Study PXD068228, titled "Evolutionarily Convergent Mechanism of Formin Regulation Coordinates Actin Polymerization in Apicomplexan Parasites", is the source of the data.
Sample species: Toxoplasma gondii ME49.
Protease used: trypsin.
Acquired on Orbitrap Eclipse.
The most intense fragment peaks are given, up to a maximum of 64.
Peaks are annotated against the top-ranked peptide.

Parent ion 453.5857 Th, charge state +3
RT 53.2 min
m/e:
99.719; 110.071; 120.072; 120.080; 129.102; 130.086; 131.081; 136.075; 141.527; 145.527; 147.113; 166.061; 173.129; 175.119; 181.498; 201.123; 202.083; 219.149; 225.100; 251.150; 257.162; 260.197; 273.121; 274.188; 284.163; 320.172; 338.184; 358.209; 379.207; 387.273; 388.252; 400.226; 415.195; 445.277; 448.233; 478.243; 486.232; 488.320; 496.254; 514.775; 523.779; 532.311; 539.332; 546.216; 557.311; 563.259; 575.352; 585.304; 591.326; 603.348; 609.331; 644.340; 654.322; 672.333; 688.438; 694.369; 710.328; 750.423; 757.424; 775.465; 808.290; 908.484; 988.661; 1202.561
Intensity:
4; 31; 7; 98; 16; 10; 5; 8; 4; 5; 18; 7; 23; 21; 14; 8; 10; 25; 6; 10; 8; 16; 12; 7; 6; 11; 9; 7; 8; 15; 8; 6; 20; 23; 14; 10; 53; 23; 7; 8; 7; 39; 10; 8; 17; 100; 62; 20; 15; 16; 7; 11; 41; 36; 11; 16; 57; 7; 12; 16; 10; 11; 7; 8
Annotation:
- 147.113: y1
- 260.197: y2
- 388.252: y4
- 445.277: y5
- 532.311: y6
- 603.348: y7
- 750.423: y8
- 908.484: y10
- 201.123: b2
- 609.331: b6
- 129.102: y1-H2O
- 130.086: y1-NH3
- 591.326: b6-H2O
- 173.129: a2
- 202.083: int(SGG)
- 273.121: int(ASGG)
- 320.172: int(SLH-H2O)
- 338.184: int(SLH)
- 110.071: H immonium
- 120.080: F immonium
Sequence: LSLHSAFASGGALK (secure, 98%)
Modified residues: none; Calculated mass: 1357.7354 Da; Share of listed intensity explained: 34%; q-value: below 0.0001; Residues the ladder does not order: L1-S2, L3-H4, S5-A6, G11-A12
Probable co-eluting peptide: REEAVSLSTLVR, charge 3, m/z 453.93; its peaks: y1 175.119, y2 274.188, y3 387.273, b3 415.195, b4 486.232, y4 488.320, y5 575.352, b5 585.304, b6 672.333, y6 688.438, y7 775.465